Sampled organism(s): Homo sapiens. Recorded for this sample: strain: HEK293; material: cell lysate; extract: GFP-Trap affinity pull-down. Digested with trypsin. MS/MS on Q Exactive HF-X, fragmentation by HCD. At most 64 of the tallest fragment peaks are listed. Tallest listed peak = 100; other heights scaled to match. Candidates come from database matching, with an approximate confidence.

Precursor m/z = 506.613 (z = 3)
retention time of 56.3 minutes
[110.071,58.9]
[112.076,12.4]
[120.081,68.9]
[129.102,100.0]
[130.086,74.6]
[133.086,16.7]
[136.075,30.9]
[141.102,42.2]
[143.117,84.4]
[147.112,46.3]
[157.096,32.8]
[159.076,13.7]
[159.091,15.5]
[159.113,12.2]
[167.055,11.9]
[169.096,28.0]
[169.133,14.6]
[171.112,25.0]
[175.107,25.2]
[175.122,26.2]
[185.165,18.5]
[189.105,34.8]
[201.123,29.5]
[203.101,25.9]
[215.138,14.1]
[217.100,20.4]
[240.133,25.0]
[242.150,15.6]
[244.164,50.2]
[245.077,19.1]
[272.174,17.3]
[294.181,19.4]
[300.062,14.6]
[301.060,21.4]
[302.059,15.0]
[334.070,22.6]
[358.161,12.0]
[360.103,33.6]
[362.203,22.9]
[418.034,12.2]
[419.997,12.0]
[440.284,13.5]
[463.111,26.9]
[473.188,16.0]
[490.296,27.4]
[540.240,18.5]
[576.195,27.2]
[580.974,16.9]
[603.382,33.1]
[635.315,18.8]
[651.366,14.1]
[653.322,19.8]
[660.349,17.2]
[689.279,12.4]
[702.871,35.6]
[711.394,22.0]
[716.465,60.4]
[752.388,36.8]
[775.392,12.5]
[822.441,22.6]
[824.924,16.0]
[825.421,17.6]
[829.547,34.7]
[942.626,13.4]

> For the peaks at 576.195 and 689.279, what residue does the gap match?
Delta = 113.084; match: leucine or isoleucine (L/I) (residue mass 113.084).

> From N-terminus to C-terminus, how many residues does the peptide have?
Residues: 13.

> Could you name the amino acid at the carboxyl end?
Lysine, K.

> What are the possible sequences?
ICDDELILIKNTK
Match confidence: 99%

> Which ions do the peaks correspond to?
y1-H2O (129.102) | y1-NH3 (130.086) | y1 (147.112) | a2 (189.105) | b2 (217.100) | internal-CDD (334.070) | internal-DEL (358.161) | internal-DDE (360.103) | y3 (362.203) | internal-CDDE (463.111) | internal-DDEL (473.188) | y4 (490.296) | b5 (576.195) | y5 (603.382) | y11^2+ (651.366) | b6 (689.279) | y12^2+ (702.871) | y6 (716.465) | y7 (829.547) | y8 (942.626)
Probably co-isolated: DISHSIVLPAAVSSAHPVPK [z=4] - y2 (244.164) | y4 (440.284) | b5 (540.240) | b6 (653.322) | b7 (752.388) | y8 (822.441)